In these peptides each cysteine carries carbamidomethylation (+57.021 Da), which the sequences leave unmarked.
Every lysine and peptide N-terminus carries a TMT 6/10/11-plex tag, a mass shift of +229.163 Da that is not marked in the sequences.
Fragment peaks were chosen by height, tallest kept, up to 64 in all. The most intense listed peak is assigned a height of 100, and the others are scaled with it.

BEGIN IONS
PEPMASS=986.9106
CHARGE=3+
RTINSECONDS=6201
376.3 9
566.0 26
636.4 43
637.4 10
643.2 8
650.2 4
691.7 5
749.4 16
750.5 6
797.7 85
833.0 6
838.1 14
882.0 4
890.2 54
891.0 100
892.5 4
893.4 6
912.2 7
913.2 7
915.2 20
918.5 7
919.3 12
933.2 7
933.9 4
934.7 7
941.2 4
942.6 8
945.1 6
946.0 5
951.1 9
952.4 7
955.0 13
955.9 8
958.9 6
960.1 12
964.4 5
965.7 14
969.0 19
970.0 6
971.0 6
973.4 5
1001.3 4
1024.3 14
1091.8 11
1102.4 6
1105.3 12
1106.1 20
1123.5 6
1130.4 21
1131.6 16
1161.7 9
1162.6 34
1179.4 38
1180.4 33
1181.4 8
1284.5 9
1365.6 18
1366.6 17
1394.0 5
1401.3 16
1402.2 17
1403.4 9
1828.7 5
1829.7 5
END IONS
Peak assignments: 376.3 -> y1, 636.4 -> y3, 749.4 -> y4, 1179.4 -> y8, 1365.6 -> y10, 838.1 -> y13(2+), 1828.7 -> y15, 915.2 -> y15(2+), 1130.4 -> b4, 566.0 -> b4(2+), 1284.5 -> b6, 797.7 -> b9(2+), 833.0 -> b10(2+), 891.0 -> b11(2+), 919.3 -> b12(2+), 1024.3 -> b14(2+), 1106.1 -> b15(2+), 1162.6 -> b16(2+), 637.4 -> y3 13C, 750.5 -> y4 13C, 1180.4 -> y8 13C, 1366.6 -> y10 13C, 1829.7 -> y15 13C
What it could be:
- KKGEPGPPDADGPLYLPYK, probability 99%
Molecular formula: C127[13C]16H224N26[15N]4O36; Theoretical neutral mass: 2957.7038 Da; Error: +2.1 ppm; Matched intensity: 60%; Cleavages seen: 10 of 18; Taxon: Homo sapiens

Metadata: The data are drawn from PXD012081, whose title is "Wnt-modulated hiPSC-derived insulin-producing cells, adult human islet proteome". The sample originates from Homo sapiens. Experimental condition: run type: fraction series; material: hiPSC-derived pancreatic endocrine cells and adult pancreatic islets (mixed in TMT pool); extract: basic pH reversed-phase peptide fraction. Peptides were produced with trypsin as the protease. Fragmentation: CID; instrument: Orbitrap Fusion. Fragment tolerance: 0.5 m/z.